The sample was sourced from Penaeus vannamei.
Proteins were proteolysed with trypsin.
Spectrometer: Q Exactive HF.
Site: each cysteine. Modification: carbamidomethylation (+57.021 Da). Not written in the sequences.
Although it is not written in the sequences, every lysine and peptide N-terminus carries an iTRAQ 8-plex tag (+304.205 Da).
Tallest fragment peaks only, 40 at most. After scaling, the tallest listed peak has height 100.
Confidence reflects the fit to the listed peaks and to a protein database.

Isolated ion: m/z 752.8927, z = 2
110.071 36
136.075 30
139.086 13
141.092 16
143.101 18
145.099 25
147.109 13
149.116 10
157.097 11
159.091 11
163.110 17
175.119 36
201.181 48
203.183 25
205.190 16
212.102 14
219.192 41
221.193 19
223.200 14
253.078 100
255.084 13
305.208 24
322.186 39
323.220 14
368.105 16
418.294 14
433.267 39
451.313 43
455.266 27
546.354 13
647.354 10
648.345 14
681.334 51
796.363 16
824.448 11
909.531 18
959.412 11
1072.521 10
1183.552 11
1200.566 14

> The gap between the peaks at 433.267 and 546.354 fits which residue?
They sit 113.087 apart, and that matches leucine or isoleucine (L/I) (residue mass 113.084).

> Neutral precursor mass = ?
Neutral mass = 2 × (m/z − 1.00728) = 1503.771 Da.

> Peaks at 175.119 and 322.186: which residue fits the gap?
gap=147.067; residue=phenylalanine (F); residue mass=147.068

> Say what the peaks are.
175.119  y1 +R
322.186  y2 +F
681.334  y5 +MVE
796.363  y6 +N(deam)
959.412  y7 +Y
1072.521  y8 +I
433.267  b1 +Q
546.354  b2 +I
824.448  b4 +YN(deam)
136.075  imm. Y

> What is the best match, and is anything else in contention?
  QIYN(deam)MVEFR (high, 99%)

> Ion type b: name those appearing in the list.
b1, b2 and b4.

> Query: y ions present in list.
y1, y2, y5, y6, y7 and y8.